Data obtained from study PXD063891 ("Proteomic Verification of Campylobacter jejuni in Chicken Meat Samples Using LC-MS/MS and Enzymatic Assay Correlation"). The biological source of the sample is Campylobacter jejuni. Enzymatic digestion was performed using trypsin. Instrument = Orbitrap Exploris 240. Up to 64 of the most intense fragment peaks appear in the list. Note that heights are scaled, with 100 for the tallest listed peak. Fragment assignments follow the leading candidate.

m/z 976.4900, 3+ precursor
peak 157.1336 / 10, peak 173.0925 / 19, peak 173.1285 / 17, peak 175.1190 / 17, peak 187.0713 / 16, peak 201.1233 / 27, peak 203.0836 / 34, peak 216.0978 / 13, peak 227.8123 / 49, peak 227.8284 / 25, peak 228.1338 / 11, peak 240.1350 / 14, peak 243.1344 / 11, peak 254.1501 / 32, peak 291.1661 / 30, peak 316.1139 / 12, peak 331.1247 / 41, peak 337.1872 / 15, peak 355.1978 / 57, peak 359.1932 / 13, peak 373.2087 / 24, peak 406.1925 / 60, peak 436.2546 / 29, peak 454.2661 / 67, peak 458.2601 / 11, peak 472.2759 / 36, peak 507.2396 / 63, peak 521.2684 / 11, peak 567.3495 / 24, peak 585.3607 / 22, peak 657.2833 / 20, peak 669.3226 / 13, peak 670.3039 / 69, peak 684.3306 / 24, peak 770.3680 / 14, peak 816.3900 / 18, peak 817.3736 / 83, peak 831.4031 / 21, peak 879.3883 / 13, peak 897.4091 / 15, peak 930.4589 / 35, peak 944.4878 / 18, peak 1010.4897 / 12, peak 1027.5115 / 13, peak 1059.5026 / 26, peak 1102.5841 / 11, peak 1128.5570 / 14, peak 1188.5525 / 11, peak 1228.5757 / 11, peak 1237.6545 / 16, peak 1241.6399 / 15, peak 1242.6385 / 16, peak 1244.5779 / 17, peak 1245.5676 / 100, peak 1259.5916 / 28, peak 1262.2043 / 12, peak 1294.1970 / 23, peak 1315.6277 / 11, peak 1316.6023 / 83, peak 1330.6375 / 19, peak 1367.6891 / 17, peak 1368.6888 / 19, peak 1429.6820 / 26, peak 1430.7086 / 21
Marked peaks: 291.1661 is y3, 669.3226 is y6, 816.3900 is y7, 1244.5779 is y11, 1315.6277 is y12, 173.0925 is b2, 373.2087 is b4, 472.2759 is b5, 585.3607 is b6, 1128.5570 is b11, 1241.6399 is b12, 254.1501 is b3-18, 355.1978 is b4-18, 454.2661 is b5-18, 567.3495 is b6-18, 1367.6891 is b14-18, 316.1139 is int(GEE), 1242.6385 is b12 iso1, 1368.6888 is b14-18 iso1
Best hit: ATVTVIEDQGNLGSLLAGEEIFYTNGSK at M+1 [0.90]
Modifications: none | Elemental formula: C128H204N32O46 | Monoisotopic mass: 2925.4607 Da | Measured neutral mass: 2926.448 Da (M+1 peak) | Order not shown by the fragments: A1-T2, V3-T4, E7-N11, G13-L16, G18-I21, Y23-N25, G26-K28